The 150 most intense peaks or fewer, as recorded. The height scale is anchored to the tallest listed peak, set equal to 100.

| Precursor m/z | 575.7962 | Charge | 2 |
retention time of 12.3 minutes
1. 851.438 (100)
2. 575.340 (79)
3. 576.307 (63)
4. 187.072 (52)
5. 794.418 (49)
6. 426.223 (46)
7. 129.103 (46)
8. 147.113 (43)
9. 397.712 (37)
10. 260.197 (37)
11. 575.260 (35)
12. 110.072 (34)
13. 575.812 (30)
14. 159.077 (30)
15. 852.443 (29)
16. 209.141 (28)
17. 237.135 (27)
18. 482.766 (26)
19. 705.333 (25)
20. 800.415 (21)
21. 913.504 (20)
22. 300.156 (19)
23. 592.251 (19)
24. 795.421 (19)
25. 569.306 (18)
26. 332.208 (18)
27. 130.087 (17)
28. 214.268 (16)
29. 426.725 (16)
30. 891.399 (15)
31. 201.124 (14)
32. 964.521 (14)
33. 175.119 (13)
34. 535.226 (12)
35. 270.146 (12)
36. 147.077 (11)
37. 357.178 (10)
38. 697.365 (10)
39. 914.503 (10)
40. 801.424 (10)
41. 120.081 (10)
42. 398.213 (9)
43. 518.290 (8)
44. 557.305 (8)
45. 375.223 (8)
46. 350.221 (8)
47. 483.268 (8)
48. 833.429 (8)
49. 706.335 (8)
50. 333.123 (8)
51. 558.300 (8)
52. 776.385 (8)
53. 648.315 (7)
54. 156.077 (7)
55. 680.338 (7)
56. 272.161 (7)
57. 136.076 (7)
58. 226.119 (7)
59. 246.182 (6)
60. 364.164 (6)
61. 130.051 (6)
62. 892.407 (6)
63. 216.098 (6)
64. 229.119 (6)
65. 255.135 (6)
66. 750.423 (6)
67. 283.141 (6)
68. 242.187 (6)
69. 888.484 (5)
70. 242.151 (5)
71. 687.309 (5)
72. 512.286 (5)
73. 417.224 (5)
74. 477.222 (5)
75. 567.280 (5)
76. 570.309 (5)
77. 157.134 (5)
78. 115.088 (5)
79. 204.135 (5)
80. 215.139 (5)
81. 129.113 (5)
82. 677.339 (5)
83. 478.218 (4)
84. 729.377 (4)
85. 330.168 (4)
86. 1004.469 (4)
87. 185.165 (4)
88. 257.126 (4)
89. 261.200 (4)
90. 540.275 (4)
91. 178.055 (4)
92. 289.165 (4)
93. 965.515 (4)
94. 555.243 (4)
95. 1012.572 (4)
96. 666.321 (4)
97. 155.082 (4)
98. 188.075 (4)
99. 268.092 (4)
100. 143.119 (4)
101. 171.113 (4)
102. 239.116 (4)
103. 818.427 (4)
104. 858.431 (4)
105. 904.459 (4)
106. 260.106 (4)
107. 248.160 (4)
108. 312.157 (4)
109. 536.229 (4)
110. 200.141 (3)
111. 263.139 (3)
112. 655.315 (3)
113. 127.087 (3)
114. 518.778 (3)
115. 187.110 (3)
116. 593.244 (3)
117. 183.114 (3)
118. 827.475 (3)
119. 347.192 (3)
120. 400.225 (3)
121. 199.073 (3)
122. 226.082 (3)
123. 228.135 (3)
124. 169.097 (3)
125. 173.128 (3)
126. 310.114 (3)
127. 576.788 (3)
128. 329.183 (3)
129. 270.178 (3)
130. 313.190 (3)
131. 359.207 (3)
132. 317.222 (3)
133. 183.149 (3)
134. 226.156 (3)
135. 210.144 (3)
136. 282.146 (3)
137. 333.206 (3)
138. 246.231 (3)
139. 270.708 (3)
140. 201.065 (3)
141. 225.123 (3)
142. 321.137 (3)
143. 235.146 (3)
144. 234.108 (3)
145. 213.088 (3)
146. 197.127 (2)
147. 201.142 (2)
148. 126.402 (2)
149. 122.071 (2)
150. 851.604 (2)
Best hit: DALGPQGHDIK
Conf.: near certain
Modified residues: none
Explained intensity: 51%
Cleavages seen: 9 of 10
Source protein: Pyruvate kinase (pklr, Q7SXK3)
Location: 263-273
Observed mass: 1149.578 Da
Order not shown by the fragments: D1-A2
Annotated peaks:
H immonium: 110.07
internal GP-28: 127.09
y1-18: 129.10
y1-17: 130.09
internal LG-28: 143.12
y1: 147.11
internal GP: 155.08
a2: 159.08
internal LG: 171.11
b2: 187.07
b2 M+1: 188.08
internal DI-28: 201.12
internal PQ: 226.12
internal DI: 229.12
internal ALG: 242.15
y2-18: 242.19
y2: 260.20
y2 M+1: 261.20
a3: 272.16
b3-18: 282.15
internal GPQ: 283.14
b3: 300.16
internal GHD: 310.11
a4: 329.18
b4: 357.18
y3: 375.22
y7^2+: 397.71
y7^2+ M+1: 398.21
y8^2+: 426.22
y8^2+ M+1: 426.73
y9^2+: 482.77
y9^2+ M+1: 483.27
y4: 512.29
internal PQGHD: 535.23
internal PQGHD M+1: 536.23
p-17^2+: 567.28
y5: 569.31
y5 M+1: 570.31
internal PQGHDI: 648.32
y6-17: 680.34
y6: 697.37
y7: 794.42
y7 M+1: 795.42
y8-18: 833.43
y8: 851.44
y8 M+1: 852.44
b9: 891.40
b9 M+1: 892.41
y9: 964.52

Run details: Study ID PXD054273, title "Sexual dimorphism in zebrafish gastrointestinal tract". The sample derives from Danio rerio. Sample details: material: gastrointestinal tract. The peptides result from digestion with trypsin. The peptide ions were fragmented by HCD; the mass spectrometer was Q Exactive HF.